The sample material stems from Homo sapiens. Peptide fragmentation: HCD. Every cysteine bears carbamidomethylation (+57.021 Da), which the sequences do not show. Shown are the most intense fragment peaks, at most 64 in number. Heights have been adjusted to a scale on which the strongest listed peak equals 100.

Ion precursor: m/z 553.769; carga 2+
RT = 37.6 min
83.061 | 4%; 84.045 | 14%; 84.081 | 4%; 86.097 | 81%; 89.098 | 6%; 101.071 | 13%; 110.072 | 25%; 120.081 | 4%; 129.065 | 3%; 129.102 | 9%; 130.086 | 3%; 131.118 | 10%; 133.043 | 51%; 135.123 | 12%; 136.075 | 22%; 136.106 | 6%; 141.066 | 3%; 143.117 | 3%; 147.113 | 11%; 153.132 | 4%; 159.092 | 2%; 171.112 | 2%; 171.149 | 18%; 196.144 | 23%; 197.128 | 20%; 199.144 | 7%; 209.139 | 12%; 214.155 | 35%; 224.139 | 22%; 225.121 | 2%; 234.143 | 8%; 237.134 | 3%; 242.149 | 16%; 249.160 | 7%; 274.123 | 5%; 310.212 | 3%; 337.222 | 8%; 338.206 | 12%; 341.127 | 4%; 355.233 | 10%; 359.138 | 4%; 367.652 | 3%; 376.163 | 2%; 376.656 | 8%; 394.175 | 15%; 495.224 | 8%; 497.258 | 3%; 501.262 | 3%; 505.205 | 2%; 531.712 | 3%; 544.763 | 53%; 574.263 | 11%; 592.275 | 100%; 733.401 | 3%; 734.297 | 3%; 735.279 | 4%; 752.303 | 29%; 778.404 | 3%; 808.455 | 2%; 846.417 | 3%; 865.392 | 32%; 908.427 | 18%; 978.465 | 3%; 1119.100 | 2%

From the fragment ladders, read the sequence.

The precursor at m/z 553.769, charge 2+, has a neutral mass of 1105.523 Da.

With water plus a proton (19.018) as the starting point, the y ladder from the C-terminus reads:
y1 147.113: +128.095 = K
y2 234.143: +87.030 = S
y3 394.175: +160.032 = C(+57.02)
y4 495.224: +101.049 = T
y5 592.275: +97.051 = P
y6 752.303: +160.028 = C(+57.02)
y7 865.392: +113.089 = L/I
y8 978.465: +113.073 = L/I
The last y ion falls 128.07 short of MH+, which corresponds to Q

The b ions, taken from the N-terminus, build up from a proton (1.007):
b2 242.149: +241.142 = a gap that could be L/I + Q
b3 355.233: +113.084 = L/I

Answer: the peptide is QLLCPTCSK, with calculated mass 1105.526 Da. The masses do not tell L from I, so that choice is not read from the ladders.

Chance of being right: 99%
Matched peaks: imm Q-NH3 = 84.045, imm K-NH3 = 84.081, imm L/I = 86.097, a1 = 101.071, y1-H2O = 129.102, y1-NH3 = 130.086, imm C(cam) = 133.043, y1 = 147.113, a2 = 214.155, b2-H2O = 224.139, b2-NH3 = 225.121, y2 = 234.143, b2 = 242.149, internal LC = 274.123, b3-H2O = 337.222, b3-NH3 = 338.206, internal CPT-H2O = 341.127, b3 = 355.233, internal CPT = 359.138, y6-H2O²⁺ = 367.652, y3-H2O = 376.163, y6²⁺ = 376.656, y3 = 394.175, y4 = 495.224, b4-H2O = 497.258, p-H2O²⁺ = 544.763, y5-H2O = 574.263, y5 = 592.275, y6-H2O = 734.297, y6-NH3 = 735.279, y6 = 752.303, y7 = 865.392, y8 = 978.465